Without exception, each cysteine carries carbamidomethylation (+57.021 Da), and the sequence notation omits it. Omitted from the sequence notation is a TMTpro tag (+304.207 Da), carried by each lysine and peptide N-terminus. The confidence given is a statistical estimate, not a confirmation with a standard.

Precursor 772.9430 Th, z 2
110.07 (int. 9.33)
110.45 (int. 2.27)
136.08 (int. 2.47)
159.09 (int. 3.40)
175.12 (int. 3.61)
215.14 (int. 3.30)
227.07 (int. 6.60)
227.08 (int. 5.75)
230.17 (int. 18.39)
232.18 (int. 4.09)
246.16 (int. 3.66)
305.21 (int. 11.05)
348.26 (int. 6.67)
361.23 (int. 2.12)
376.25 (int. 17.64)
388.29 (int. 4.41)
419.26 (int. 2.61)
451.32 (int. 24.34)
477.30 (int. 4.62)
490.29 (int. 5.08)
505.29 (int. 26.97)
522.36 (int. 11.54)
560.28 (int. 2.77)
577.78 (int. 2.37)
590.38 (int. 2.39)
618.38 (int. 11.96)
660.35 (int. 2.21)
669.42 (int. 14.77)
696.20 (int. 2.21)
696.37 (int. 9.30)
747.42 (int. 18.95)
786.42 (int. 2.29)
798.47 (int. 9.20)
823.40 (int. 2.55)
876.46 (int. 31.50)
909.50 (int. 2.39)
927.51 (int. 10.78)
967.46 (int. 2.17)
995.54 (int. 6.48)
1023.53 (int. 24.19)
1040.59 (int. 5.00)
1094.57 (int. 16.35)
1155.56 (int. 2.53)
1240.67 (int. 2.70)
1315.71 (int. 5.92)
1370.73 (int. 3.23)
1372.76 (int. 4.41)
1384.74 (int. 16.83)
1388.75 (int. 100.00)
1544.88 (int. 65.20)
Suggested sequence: AEIEEFAK
ID confidence: 99%
Theoretical neutral mass: 1543.8743 Da; Error: -1.8 ppm; Backbone bonds with an ion: 7 of 7; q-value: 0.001; Order not fixed by the main ion series: none
Annotated peaks: cleaved tag = 305.21, a1 = 348.26, b1 = 376.25, y1 = 451.32, a2 = 477.30, b2 = 505.29, y2 = 522.36, a3 = 590.38, b3 = 618.38, y3 = 669.42, b4 = 747.42, y4 = 798.47, b5 = 876.46, y5-18 = 909.50, y5 = 927.51, a6 = 995.54, b6 = 1023.53, y6 = 1040.59, b7 = 1094.57, p = 1544.88

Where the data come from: Digested with trypsin. Spectra were acquired on Orbitrap Exploris 480. Fragments with a clear isotope pattern were recalculated as singly charged ions.